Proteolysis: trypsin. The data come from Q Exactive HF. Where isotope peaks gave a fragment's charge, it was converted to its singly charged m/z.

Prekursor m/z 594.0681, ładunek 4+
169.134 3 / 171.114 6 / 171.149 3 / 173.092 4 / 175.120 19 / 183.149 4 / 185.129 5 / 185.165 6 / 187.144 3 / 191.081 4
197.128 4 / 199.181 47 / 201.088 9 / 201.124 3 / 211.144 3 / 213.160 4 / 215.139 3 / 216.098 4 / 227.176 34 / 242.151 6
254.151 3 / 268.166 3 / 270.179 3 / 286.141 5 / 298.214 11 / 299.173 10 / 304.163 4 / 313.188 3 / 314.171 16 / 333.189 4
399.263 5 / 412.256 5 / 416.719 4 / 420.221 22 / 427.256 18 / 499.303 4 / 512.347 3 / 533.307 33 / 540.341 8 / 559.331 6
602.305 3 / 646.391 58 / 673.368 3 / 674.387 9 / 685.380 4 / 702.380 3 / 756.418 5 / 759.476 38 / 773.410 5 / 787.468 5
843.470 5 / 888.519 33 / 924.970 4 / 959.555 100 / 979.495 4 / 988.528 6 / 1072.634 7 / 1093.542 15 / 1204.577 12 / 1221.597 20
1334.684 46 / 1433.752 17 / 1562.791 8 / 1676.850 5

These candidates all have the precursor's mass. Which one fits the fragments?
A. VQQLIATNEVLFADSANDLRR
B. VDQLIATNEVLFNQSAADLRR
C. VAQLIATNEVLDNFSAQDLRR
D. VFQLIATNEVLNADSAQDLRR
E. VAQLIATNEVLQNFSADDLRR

The answer is VAQLIATNEVLQNFSADDLRR, option E.

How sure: 0.99
Assigned peaks:
mz,ion
171.114,b2+
175.120,y1+
298.214,internal LIA
299.173,b3+
313.188,internal AQL
399.263,internal LIAT
412.256,b4+
416.719,y7++
559.331,y4+
602.305,y10-H2O++
924.970,y16++
979.495,y8+
1093.542,y9+
1204.577,y10-NH3+
1221.597,y10+
1334.684,y11+
1433.752,y12+
1562.791,y13+
1676.850,y14+